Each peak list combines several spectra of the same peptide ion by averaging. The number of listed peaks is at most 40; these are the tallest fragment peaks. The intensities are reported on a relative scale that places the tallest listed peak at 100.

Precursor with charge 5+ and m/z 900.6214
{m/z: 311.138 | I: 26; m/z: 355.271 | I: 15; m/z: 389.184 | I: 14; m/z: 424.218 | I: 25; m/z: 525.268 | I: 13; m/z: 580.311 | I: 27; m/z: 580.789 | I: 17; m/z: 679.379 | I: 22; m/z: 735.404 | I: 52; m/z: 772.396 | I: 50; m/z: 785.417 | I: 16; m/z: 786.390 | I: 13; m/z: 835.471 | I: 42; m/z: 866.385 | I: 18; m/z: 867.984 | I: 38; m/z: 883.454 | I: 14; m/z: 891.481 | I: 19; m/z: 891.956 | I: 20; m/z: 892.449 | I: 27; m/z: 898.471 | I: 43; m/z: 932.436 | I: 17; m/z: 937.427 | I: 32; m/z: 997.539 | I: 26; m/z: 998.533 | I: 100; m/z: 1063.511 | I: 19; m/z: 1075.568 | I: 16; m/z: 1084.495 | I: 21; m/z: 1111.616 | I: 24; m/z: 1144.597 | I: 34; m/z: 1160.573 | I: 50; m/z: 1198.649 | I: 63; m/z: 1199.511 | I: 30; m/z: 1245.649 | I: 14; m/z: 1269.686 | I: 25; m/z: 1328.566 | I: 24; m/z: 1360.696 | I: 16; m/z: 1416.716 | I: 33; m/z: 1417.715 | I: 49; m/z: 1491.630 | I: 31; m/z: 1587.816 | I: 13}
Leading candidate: APLFGYC(+57.02)C(+57.02)SGVVYTEHEN(+0.98)PEETM(+15.99)YQVLHHQFVASALAVK (60%)
Peak identities: 932.44 y24^3+ | 1063.51 y27^3+ | 1198.65 y21-18^2+

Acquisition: Sample species: Escherichia coli. How were the ions fragmented? By HCD.